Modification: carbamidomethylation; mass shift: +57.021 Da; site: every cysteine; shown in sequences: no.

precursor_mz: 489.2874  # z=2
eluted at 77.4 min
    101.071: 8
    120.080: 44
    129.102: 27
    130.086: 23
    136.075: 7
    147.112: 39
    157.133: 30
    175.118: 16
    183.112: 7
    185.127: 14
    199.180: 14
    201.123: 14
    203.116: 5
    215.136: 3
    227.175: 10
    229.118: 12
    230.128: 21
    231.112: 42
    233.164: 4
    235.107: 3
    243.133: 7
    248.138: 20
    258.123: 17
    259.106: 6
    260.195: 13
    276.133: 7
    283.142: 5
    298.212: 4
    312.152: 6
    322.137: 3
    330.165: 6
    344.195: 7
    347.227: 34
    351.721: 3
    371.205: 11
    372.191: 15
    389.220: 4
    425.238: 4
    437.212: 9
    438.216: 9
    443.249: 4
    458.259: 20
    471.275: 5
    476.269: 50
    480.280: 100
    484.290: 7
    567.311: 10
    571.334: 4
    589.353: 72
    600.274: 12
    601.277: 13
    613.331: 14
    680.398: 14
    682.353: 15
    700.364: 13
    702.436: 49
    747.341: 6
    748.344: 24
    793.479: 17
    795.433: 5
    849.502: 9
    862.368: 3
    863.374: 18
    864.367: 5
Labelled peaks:
- y1 +K, 147.112
- y2 +L, 260.195
- y3 +S, 347.227
- y4 +E, 476.269
- y5 +L, 589.353
- y6 +L, 702.436
- y6^2+, 351.721
- y7 +F, 849.502
- b2 +QF, 276.133
- b3 +L, 389.220
- y1-H2O, 129.102
- y1-NH3, 130.086
- y4-H2O, 458.259
- y4-NH3^2+, 230.128
- b2-H2O, 258.123
- b2-NH3, 259.106
- b3-H2O, 371.205
- b3-NH3, 372.191
- b4-H2O, 484.290
- b5-H2O, 613.331
- b6-H2O, 700.364
- a1, 101.071
- a2, 248.138
- prec-H2O^2+, 480.280
- internal SL-H2O, 183.112
- internal LL-CO, 199.180
- internal SL, 201.123
- internal LE-CO, 215.136
- internal LL, 227.175
- internal LE, 243.133
- internal LES-H2O, 312.152
- internal LES, 330.165
- internal LLES, 443.249
- imm F, 120.080
Proposed peptide: QFLLESLK
Reliability: high, 99%
Elemental formula: C46H76N10O13
Calculated mass: 976.5593 Da
Mass error: +0.9 ppm
Share of listed intensity explained: 68%
Cleavages seen: 7 of 7
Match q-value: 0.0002
Residues the ladder does not order: none
Further peaks fit a co-eluting peptide: LDFYFDR (2+), giving y1 175.118, b2 229.118, y3 437.212, y4 600.274, y5 747.341, y6 862.368

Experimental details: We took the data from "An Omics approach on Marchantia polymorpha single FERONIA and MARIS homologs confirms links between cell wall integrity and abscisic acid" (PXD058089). The sample was sourced from Marchantia polymorpha. The sample: run type: fraction series; material: thallus with rhizoids; pooled conditions: Tak-1, Tak-2, Mpfer-1, Mpmri-1; extract: strong cation exchange fractionation; fraction: SCX fraction 7. Digestion protease: trypsin. Acquisition: HCD on Q Exactive Plus.